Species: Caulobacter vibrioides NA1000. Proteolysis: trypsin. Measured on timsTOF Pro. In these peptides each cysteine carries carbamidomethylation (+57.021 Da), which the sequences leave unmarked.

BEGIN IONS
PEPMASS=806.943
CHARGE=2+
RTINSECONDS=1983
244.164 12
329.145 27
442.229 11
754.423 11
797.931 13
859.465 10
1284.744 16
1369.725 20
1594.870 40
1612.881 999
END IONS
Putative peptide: AQELVGRPFNLGSPK
Certainty: highly likely, 90%
Modified residues: none
Chemical formula: C72H117N21O21
Share of listed intensity explained: 97%
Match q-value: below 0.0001
Precursor neutral mass: 1611.871 Da
Order not fixed by the main ion series: A1-E3, V5-R7, P8-S13, P14-K15
Fragment matches:
1612.881	p+
329.145	b3+
1369.725	b13+
1284.744	y12+
797.931	p-H2O++
244.164	y2+
754.423	b7+
442.229	b4+
859.465	y8+